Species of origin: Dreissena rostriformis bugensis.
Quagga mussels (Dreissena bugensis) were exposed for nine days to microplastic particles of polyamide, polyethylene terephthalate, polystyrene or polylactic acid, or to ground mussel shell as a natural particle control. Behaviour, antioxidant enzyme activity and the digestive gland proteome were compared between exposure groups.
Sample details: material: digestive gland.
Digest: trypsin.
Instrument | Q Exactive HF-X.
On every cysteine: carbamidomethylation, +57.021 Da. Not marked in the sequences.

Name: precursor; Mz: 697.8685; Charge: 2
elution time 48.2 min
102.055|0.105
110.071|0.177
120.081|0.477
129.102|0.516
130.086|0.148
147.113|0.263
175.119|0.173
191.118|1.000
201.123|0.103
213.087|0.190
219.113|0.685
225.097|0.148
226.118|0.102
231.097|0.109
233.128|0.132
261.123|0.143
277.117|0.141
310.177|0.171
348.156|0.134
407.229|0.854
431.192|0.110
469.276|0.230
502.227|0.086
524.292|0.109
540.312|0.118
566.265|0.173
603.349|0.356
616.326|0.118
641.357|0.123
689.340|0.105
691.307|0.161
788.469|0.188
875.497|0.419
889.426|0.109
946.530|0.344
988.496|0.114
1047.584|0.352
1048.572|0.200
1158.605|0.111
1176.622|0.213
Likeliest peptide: AFETASGKPVPYK, secure
Calculated mass: 1393.7242 Da; Backbone bonds with an ion: 9 of 12; Precursor neutral mass: 1393.722 Da; Stretches of unproven order: A1-F2, G7-K8, P9-V10
Peak labels:
imm. E: 102.06
imm. F: 120.08
y1-H2O: 129.10
y1-NH3: 130.09
y1: 147.11
a2: 191.12
internal ET-H2O: 213.09
b2: 219.11
internal ET: 231.10
internal PY-CO: 233.13
internal PY: 261.12
internal FE: 277.12
y2: 310.18
b3: 348.16
y3: 407.23
b4-H2O: 431.19
b5-H2O: 502.23
y10++: 524.29
y5: 603.35
y7: 788.47
y8: 875.50
y9: 946.53
b10: 988.50
y10: 1047.58
y11-H2O: 1158.61
y11: 1176.62